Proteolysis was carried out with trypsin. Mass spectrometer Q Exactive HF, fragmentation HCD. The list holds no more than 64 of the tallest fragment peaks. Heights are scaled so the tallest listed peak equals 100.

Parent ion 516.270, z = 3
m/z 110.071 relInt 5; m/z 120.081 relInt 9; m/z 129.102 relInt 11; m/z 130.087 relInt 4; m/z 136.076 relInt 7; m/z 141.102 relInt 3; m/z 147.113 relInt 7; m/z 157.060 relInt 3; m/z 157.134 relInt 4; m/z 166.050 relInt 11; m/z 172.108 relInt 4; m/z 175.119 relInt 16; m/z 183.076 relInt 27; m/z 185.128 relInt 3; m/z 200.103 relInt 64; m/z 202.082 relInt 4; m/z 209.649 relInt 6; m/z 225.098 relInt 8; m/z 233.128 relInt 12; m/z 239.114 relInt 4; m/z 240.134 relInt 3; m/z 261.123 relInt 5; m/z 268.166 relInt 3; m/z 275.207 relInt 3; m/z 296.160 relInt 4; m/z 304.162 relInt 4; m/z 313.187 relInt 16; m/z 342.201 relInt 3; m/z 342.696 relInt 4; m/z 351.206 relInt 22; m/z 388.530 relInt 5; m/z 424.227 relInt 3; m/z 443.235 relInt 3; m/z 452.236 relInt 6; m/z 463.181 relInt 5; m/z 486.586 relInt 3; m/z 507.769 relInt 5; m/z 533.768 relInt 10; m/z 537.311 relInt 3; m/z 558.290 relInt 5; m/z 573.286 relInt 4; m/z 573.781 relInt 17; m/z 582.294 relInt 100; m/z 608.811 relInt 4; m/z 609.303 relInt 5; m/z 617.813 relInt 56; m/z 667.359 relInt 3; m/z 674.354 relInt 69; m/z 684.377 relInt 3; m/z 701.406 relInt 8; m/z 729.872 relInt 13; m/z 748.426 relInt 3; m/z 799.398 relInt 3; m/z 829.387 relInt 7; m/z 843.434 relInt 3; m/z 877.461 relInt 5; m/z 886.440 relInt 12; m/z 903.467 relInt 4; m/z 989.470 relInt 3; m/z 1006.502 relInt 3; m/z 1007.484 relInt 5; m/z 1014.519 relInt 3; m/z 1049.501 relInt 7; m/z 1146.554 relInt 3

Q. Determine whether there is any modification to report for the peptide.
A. The answer is no.

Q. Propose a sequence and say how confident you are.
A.
#1 AQLAPYSDQLRER	99%

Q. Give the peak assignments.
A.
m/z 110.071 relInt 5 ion unknown; m/z 120.081 relInt 9 ion unknown; m/z 129.102 relInt 11 ion unknown; m/z 130.087 relInt 4 ion unknown; m/z 136.076 relInt 7 ion imm(Y); m/z 141.102 relInt 3 ion unknown; m/z 147.113 relInt 7 ion unknown; m/z 157.060 relInt 3 ion unknown; m/z 157.134 relInt 4 ion int(LA-CO); m/z 166.050 relInt 11 ion unknown; m/z 172.108 relInt 4 ion a2; m/z 175.119 relInt 16 ion y1; m/z 183.076 relInt 27 ion b2-NH3; m/z 185.128 relInt 3 ion int(LA); m/z 200.103 relInt 64 ion b2; m/z 202.082 relInt 4 ion unknown; m/z 209.649 relInt 6 ion unknown; m/z 225.098 relInt 8 ion unknown; m/z 233.128 relInt 12 ion int(PY-CO); m/z 239.114 relInt 4 ion unknown; m/z 240.134 relInt 3 ion unknown; m/z 261.123 relInt 5 ion int(PY); m/z 268.166 relInt 3 ion unknown; m/z 275.207 relInt 3 ion unknown; m/z 296.160 relInt 4 ion b3-NH3; m/z 304.162 relInt 4 ion y2; m/z 313.187 relInt 16 ion b3; m/z 342.201 relInt 3 ion y5-H2O^2+; m/z 342.696 relInt 4 ion y5-NH3^2+; m/z 351.206 relInt 22 ion y5^2+; m/z 388.530 relInt 5 ion unknown; m/z 424.227 relInt 3 ion unknown; m/z 443.235 relInt 3 ion y3-NH3; m/z 452.236 relInt 6 ion y7^2+; m/z 463.181 relInt 5 ion int(PYSD); m/z 486.586 relInt 3 ion unknown; m/z 507.769 relInt 5 ion unknown; m/z 533.768 relInt 10 ion y8^2+; m/z 537.311 relInt 3 ion unknown; m/z 558.290 relInt 5 ion unknown; m/z 573.286 relInt 4 ion y9-H2O^2+; m/z 573.781 relInt 17 ion y9-NH3^2+; m/z 582.294 relInt 100 ion y9^2+; m/z 608.811 relInt 4 ion y10-H2O^2+; m/z 609.303 relInt 5 ion y10-NH3^2+; m/z 617.813 relInt 56 ion y10^2+; m/z 667.359 relInt 3 ion unknown; m/z 674.354 relInt 69 ion y11^2+; m/z 684.377 relInt 3 ion y5-NH3; m/z 701.406 relInt 8 ion y5; m/z 729.872 relInt 13 ion y12-NH3^2+; m/z 748.426 relInt 3 ion unknown; m/z 799.398 relInt 3 ion unknown; m/z 829.387 relInt 7 ion unknown; m/z 843.434 relInt 3 ion unknown; m/z 877.461 relInt 5 ion unknown; m/z 886.440 relInt 12 ion y7-NH3; m/z 903.467 relInt 4 ion y7; m/z 989.470 relInt 3 ion unknown; m/z 1006.502 relInt 3 ion unknown; m/z 1007.484 relInt 5 ion unknown; m/z 1014.519 relInt 3 ion unknown; m/z 1049.501 relInt 7 ion y8-NH3; m/z 1146.554 relInt 3 ion y9-NH3

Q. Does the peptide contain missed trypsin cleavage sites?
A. 1, after R11.

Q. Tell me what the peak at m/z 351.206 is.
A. The ion y5^2+ gives the peak at m/z 351.206; it corresponds to the last 5 residues (QLRER), charge 2+.

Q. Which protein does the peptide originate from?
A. Apolipoprotein A-I (APOA1, A0A452S0P0, Ursus americanus), residues 184 to 196.